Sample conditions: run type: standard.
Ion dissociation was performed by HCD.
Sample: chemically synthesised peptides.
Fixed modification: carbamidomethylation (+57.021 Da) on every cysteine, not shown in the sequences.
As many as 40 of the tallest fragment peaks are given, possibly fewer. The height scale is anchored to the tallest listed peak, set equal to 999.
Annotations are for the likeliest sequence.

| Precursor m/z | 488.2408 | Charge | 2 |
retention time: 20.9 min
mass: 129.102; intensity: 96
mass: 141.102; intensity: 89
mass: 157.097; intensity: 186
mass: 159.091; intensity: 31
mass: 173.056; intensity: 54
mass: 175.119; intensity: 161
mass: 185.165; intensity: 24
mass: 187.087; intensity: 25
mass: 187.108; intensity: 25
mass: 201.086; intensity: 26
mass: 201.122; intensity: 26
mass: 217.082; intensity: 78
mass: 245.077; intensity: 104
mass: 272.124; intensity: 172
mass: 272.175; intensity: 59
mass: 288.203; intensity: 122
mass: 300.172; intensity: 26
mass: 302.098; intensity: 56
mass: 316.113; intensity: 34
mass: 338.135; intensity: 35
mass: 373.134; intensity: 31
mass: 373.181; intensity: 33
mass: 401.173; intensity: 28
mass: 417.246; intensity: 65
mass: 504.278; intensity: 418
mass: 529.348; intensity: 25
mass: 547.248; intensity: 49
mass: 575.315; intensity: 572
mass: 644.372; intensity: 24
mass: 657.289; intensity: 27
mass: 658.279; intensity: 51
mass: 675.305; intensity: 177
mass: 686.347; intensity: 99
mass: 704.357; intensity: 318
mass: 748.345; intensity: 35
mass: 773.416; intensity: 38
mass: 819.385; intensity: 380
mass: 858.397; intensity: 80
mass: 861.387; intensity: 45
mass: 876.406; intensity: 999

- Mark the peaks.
  175.119	y1 +R
288.203	y2 +L
417.246	y3 +E
504.278	y4 +S
575.315	y5 +A
704.357	y6 +E
819.385	y7 +D
876.406	y8 +G
157.097	b2 +VG
272.124	b3 +D
686.347	y6-18
858.397	y8-18
129.102	a2
173.056	int GD
201.086	int EA
217.082	int SE
245.077	int DE
302.098	int GDE
316.113	int DEA
373.134	int GDEA

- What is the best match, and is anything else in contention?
  VGDEASELR, near certain

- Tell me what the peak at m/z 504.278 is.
  The peak at m/z 504.278 comes from y4, that is, the last 4 residues (SELR), charge 1+.